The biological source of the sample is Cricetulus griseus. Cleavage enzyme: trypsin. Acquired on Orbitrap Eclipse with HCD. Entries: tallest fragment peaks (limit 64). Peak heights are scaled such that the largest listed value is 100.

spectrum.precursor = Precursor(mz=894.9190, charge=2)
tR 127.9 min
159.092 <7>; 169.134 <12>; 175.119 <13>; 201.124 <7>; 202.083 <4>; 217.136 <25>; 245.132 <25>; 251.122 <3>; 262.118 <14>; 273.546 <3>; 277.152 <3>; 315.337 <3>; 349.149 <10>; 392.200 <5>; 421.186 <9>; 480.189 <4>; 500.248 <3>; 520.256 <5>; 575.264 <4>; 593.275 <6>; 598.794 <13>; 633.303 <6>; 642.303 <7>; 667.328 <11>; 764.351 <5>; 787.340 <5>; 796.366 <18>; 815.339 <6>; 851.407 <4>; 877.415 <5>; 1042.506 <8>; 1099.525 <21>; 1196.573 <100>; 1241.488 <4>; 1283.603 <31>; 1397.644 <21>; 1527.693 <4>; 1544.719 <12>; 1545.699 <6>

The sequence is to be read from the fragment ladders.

Precursor m/z 894.9190 at 2+ works out to 1787.823 Da neutral mass.

Reading from the C-terminal end, the y series starts at water plus a proton (19.018):
y1 175.119: +156.101 = R
y3 421.186: +246.067 = possibly D + M
y4 520.256: +99.070 = V
y5 667.328: +147.072 = F
y6 796.366: +129.038 = E
y8 1042.506: +246.140 = possibly F + V
y9 1099.525: +57.019 = G
y10 1196.573: +97.048 = P
y11 1283.603: +87.030 = S
y12 1397.644: +114.041 = N
y13 1544.719: +147.075 = F
Last y ion to whole peptide (MH+): 244.11 = possibly F + P, or L/I + M

b ions in order from the N-terminus, measured from a proton (1.007):
b2 245.132: +244.125 = possibly F + P, or L/I + M
b3 392.200: +147.068 = F
b5 593.275: +201.075 = possibly N + S

These singly charged ions give only part of the sequence: [244.125]FNSPG[246.140]EFV[246.067]R.

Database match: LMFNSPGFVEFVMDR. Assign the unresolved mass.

Gap 244.125 -> LM (244.125)
Gap 246.140 -> FV (246.137)
Gap 246.067 -> MD (246.067)
The peptide's calculated mass is 1787.837 Da.

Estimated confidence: 99%
Explained peaks: 175.12 -> y1; 202.08 -> int NS; 217.14 -> a2; 245.13 -> b2; 262.12 -> int FN; 349.15 -> int FNS; 392.20 -> b3; 421.19 -> y3; 480.19 -> int MFNS; 520.26 -> y4; 575.26 -> b5-H2O; 593.28 -> b5; 598.79 -> y10++; 633.30 -> y11-H2O++; 642.30 -> y11++; 667.33 -> y5; 764.35 -> y13-NH3++; 796.37 -> y6; 877.42 -> y7-H2O; 1042.51 -> y8; 1099.53 -> y9; 1196.57 -> y10; 1283.60 -> y11; 1397.64 -> y12; 1527.69 -> y13-NH3; 1544.72 -> y13